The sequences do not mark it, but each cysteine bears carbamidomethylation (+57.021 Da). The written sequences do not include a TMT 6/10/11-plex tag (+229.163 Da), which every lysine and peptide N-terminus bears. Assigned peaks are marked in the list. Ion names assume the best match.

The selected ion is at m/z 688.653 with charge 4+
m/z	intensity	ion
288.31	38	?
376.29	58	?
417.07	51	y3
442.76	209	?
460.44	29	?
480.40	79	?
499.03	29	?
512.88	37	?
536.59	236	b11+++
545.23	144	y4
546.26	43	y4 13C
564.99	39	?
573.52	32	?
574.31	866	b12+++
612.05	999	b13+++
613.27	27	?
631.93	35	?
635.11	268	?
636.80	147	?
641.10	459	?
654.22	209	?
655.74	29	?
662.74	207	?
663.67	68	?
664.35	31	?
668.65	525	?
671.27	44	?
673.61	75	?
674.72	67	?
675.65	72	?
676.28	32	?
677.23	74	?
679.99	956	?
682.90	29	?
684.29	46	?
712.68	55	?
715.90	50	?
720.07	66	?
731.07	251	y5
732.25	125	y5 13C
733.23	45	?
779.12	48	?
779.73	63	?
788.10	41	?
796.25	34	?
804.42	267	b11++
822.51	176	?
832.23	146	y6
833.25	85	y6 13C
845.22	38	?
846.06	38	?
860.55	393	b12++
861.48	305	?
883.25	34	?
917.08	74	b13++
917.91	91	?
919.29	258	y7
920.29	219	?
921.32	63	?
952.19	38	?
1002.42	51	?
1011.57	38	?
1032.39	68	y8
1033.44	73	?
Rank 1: KGELRPADLPAIISTWQELR - 99%
Modified residues: only the fixed ones
Calculated monoisotopic mass: 2750.5849 Da
Backbone bonds with an ion: 7 of 19
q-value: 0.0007
Protein match: Serine--tRNA ligase, mitochondrial (Sars2, Q9JJL8)
Position in protein: 78-97
Species: Mus musculus
Residues whose order the peaks leave open: K1-A11, E18-R20

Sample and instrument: Organism of origin: Mus musculus. The digesting enzyme was trypsin. The experiment used CID for fragmentation. The fragment scans are low resolution (about ±0.5 m/z).